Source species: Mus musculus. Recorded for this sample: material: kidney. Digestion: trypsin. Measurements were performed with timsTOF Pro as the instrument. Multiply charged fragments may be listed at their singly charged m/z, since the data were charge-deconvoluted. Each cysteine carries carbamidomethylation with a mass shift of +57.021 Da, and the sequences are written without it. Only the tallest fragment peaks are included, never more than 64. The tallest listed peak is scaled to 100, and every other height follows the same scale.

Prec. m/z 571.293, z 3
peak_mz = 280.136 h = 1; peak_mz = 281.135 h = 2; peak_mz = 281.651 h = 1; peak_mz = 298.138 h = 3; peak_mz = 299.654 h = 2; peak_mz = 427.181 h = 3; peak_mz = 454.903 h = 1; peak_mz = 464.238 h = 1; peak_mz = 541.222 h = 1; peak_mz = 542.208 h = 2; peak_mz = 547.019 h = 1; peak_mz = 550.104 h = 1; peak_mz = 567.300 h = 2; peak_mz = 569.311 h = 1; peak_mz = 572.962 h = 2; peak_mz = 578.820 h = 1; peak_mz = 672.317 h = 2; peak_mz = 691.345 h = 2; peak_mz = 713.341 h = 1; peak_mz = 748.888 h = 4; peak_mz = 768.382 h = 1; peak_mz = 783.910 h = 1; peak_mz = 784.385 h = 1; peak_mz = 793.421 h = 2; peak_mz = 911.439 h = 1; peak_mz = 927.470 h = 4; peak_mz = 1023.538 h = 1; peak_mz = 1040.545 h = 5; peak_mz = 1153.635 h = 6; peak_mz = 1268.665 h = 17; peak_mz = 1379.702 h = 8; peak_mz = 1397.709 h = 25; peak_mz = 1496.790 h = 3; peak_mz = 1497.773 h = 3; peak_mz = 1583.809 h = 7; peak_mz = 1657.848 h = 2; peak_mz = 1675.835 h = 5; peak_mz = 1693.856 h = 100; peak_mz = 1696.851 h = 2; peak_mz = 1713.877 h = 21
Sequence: QSVEDILK(+86.04)DHWQK
Posterior probability: 0.90
Bond coverage: 9 of 12
Source protein: Phosphoglucomutase-1 (Pgm1, Q9D0F9)
Residues: 407-419
Measured neutral mass: 1710.857 Da
Stretches of unproven order: H10-K13
Fragment matches:
  298.138 b3-17
  299.654 y4^2
  427.181 b4-17
  464.238 y6^2
  541.222 b5-18
  542.208 b5-17
  672.317 b6
  713.341 y5
  748.888 y11^2
  768.382 b7-17
  927.470 y6
  1023.538 y7-17
  1040.545 y7
  1153.635 y8
  1268.665 y9
  1379.702 y10-18
  1397.709 y10
  1496.790 y11
  1583.809 y12